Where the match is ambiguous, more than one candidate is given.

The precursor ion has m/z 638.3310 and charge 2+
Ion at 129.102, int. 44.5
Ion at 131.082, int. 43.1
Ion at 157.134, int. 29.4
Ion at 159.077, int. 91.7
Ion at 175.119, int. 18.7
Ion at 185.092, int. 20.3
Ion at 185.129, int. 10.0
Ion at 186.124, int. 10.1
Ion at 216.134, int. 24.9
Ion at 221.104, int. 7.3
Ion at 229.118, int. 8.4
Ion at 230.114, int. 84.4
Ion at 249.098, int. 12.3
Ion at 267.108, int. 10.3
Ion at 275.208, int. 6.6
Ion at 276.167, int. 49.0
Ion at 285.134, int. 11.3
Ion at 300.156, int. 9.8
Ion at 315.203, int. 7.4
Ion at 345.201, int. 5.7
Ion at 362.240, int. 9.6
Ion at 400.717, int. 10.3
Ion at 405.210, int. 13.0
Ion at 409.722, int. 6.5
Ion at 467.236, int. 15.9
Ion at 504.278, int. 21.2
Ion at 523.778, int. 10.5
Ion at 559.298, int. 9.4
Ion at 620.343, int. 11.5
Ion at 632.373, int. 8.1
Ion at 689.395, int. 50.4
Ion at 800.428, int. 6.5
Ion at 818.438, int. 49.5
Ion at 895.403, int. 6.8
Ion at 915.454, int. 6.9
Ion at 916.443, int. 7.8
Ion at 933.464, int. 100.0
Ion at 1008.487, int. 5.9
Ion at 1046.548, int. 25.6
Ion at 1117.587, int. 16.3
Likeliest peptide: SAAIDEGKVETR - firm
Modifications: none | Formula: C52H90N16O21 | Theoretical neutral mass: 1274.6466 Da | Precursor mass error: +0.6 ppm | Cleavages seen: 10 of 11 | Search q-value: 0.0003 | Source protein: ATP-dependent zinc metalloprotease FtsH (ftsH, Q73QH3) | Taxon: Treponema denticola
What each peak is: [(131.08, "a2"), (157.13, "int(AI-28)"), (159.08, "b2"), (175.12, "y1"), (185.13, "int(AI)"), (186.12, "int(GK)"), (229.12, "int(ID)"), (230.11, "b3"), (276.17, "y2"), (300.16, "int(AID)"), (345.20, "y6^2"), (400.72, "y7-18^2"), (405.21, "y3"), (409.72, "y7^2"), (467.24, "y8^2"), (504.28, "y4"), (523.78, "y9^2"), (559.30, "y10^2"), (632.37, "y5"), (689.40, "y6"), (800.43, "y7-18"), (818.44, "y7"), (915.45, "y8-18"), (916.44, "y8-17"), (933.46, "y8"), (1046.55, "y9"), (1117.59, "y10")]

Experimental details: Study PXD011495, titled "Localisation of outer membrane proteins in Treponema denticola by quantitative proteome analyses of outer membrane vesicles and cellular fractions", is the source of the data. Species of origin: Treponema denticola ATCC 35405. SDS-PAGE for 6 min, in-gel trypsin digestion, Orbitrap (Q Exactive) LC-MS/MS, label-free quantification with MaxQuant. Conditions of this sample: strain: ATCC 35405. Protein digestion was performed with trypsin. Acquired on Q Exactive with HCD.